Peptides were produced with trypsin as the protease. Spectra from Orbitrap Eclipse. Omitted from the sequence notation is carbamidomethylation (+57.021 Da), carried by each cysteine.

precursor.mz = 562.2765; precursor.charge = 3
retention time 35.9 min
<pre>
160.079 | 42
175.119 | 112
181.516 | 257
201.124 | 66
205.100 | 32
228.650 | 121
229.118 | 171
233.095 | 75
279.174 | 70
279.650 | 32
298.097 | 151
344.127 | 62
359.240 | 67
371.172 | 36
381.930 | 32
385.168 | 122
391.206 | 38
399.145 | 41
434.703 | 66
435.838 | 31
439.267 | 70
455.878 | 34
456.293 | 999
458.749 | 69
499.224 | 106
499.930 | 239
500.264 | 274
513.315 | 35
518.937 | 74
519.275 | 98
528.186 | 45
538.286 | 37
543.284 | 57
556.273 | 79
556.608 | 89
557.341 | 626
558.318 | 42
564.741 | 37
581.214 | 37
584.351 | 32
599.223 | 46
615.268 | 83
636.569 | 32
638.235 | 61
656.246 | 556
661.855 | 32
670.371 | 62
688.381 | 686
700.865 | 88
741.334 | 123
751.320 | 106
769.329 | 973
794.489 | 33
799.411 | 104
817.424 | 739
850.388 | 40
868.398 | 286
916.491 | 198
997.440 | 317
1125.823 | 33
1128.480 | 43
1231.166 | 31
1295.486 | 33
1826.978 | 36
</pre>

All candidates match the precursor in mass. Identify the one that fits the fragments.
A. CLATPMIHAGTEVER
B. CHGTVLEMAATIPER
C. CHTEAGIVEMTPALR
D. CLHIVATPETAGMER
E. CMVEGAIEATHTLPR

C
Matching b and y ions: 1 for A, 2 for B, 24 for C, 1 for D and 1 for E.

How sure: 0.99
Peak assignments: y4 456.293; b7 769.329; y7 817.424; y6 688.381; y5 557.341; b6 656.246; b9 997.440; b8 868.398; y8 916.491; int. VE 229.118; b2 298.097; a7 741.334; b7^2+ 385.168; y4^2+ 228.650; y1 175.119; b9^2+ 499.224; b7-H2O 751.320; y7-H2O 799.411; precursor-H2O^3+ iso1 556.608; b11^2+ 615.268; precursor-H2O^3+ 556.273; int. MT 233.095; y4-NH3 439.267; y5^2+ 279.174; y8^2+ 458.749; y3 359.240; b8^2+ 434.703; int. VE-CO 201.124; y6-H2O 670.371; b6-H2O 638.235; b5 599.223; b4 528.186; b10 1128.480; b3 399.145; b8-H2O 850.388; b10^2+ 564.741; b5-H2O 581.214; int. MT-CO 205.100